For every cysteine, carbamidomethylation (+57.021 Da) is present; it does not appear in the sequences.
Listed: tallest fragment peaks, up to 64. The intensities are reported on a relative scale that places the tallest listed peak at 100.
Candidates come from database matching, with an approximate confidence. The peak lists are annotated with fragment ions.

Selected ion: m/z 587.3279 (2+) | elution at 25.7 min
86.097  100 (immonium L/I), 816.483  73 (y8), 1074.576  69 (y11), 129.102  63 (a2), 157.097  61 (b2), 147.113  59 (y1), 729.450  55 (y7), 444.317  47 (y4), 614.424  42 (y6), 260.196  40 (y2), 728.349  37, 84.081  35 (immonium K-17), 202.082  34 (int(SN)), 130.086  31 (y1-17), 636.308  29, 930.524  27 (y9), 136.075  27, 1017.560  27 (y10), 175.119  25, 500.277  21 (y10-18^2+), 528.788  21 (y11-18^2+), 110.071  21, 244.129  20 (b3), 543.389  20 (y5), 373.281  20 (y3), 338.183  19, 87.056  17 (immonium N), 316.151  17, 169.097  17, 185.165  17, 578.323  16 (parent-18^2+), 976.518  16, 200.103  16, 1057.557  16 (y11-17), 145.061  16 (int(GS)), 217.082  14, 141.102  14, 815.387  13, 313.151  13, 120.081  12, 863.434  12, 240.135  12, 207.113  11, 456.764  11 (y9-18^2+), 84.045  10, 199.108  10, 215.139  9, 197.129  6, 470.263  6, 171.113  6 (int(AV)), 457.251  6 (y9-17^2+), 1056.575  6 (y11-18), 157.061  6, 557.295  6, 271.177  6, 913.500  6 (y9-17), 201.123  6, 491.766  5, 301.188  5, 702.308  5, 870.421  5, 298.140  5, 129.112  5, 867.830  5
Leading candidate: VGSNSDAVALIK (confidence 0.99)
Neutral mass: 1172.641 Da

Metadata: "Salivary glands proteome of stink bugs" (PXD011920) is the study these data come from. Sample details: material: salivary glands (mature females); extract: soluble protein, trypsin digest. The peptides come from proteins digested with trypsin. These spectra were measured on Q Exactive Plus.